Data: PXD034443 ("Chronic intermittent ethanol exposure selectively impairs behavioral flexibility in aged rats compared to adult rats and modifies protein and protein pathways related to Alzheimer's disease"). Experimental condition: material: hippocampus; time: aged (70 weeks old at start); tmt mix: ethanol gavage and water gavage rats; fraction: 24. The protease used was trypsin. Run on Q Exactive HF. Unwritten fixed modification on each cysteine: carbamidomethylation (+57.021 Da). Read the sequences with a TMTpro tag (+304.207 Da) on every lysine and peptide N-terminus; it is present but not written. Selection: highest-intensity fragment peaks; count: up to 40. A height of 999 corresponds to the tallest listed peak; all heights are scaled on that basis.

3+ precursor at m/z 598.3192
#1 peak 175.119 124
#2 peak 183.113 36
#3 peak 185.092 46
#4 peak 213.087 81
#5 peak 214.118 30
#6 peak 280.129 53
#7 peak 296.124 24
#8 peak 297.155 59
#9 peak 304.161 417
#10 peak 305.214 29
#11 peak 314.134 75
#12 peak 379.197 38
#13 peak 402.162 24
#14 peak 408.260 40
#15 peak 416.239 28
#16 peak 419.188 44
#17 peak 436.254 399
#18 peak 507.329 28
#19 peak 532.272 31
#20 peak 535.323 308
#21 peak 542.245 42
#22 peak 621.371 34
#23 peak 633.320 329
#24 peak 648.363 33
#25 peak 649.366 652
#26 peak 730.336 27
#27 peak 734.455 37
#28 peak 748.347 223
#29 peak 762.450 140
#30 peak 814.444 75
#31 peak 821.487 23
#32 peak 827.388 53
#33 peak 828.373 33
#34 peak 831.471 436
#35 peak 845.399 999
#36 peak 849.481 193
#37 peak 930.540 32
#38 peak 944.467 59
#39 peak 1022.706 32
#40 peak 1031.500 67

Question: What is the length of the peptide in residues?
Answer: 13 residues.

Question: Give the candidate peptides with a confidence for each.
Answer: MVNLSVPDTIDER
Reliability: 0.99

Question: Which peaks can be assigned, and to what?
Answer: 175.12 -> y1, 185.09 -> internal PD-CO, 213.09 -> internal PD, 214.12 -> internal VN, 296.12 -> internal PDT-H2O, 304.16 -> y2, 305.21 -> whole tag, 314.13 -> internal PDT, 402.16 -> y3-NH3, 408.26 -> a1, 419.19 -> y3, 436.25 -> b1, 507.33 -> a2, 532.27 -> y4, 535.32 -> b2, 542.25 -> internal PDTID, 621.37 -> a3, 633.32 -> y5, 649.37 -> b3, 730.34 -> y6-H2O, 734.46 -> a4, 748.35 -> y6, 762.45 -> b4, 821.49 -> a5, 827.39 -> y7-H2O, 828.37 -> y7-NH3, 831.47 -> b5-H2O, 845.40 -> y7, 849.48 -> b5, 930.54 -> b6-H2O, 944.47 -> y8, 1031.50 -> y9

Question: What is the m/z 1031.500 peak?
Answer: At m/z 1031.500 the ion is y9, which denotes the last 9 residues (SVPDTIDER), charge 1+.

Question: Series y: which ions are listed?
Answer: y1, y2, y3, y4, y5, y6, y7, y8 and y9.

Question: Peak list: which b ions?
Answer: b1, b2, b3, b4 and b5.